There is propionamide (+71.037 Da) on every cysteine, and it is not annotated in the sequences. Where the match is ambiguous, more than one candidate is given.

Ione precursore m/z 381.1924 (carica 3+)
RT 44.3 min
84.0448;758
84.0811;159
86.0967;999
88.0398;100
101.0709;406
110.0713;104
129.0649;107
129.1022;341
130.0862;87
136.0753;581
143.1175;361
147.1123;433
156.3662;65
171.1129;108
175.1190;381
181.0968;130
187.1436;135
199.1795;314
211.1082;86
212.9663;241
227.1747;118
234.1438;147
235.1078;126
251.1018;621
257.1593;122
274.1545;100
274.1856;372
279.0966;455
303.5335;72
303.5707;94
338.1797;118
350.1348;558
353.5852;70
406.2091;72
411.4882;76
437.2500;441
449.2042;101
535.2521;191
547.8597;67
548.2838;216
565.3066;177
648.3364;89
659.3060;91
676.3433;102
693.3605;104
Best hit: DYAVQQYVR
Match probability: 0.99
PTMs: none | Calculated monoisotopic mass: 1140.5564 Da | Mass error: -0.9 ppm | Explained intensity: 57% | Bonds covered: 7 of 8 | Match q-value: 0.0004 | Protein match: Isobutyryl-CoA dehydrogenase, mitochondrial (ACAD8, Q0NXR6) | Organism: Bos taurus | Precursor neutral mass: 1140.555 Da
Peaks accounted for: {"175.1190": "y1", "274.1856": "y2", "437.2500": "y3", "565.3066": "y4", "693.3605": "y5", "279.0966": "b2", "350.1348": "b3", "449.2042": "b4", "257.1593": "y2-NH3", "548.2838": "y4-NH3", "676.3433": "y5-NH3", "88.0398": "a1", "251.1018": "a2", "143.1175": "internal-AV-CO", "171.1129": "internal-AV", "235.1078": "internal-YA", "84.0448": "immonium Q-NH3", "101.0709": "immonium Q", "136.0753": "immonium Y"}

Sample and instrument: The sample material stems from Bos taurus. The sample: strain: German Holstein; material: kidney cortex and medulla; medium: total mixed ration, 15% crude protein. For digestion, trypsin was used. The instrument in this experiment was Q Exactive HF.